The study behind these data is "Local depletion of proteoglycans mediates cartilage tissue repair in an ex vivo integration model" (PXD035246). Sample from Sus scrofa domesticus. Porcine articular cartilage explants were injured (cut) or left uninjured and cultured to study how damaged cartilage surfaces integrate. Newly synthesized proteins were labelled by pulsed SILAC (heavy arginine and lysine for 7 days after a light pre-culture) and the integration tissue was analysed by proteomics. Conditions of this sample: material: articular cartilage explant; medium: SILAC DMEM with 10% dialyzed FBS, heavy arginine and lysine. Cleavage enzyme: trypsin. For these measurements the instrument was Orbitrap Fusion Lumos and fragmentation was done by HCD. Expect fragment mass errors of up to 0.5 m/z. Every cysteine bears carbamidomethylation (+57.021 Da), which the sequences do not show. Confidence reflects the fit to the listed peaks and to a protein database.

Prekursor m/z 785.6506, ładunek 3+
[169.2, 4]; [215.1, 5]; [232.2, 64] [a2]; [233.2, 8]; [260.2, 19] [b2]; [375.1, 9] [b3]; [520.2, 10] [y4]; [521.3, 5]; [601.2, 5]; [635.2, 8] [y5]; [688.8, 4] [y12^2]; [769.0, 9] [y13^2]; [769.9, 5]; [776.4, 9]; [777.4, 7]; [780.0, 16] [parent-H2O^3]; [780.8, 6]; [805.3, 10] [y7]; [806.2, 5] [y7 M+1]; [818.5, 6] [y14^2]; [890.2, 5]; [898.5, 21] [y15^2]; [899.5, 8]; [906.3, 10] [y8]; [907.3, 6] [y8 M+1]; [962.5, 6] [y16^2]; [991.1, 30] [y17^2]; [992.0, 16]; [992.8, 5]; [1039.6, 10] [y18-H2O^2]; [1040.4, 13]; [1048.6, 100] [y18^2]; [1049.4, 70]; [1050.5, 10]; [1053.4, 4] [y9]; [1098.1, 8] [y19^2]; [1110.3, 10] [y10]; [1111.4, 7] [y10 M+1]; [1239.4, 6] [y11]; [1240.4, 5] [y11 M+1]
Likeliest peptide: CVDGQCVCHEGFTGLDCGQR - 99%
Modifications: only the fixed ones
Formula: C92H143N31O34S4
Error: +0.1 ppm
Intensity explained: 68%
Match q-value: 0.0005
Neutral mass: 2353.930 Da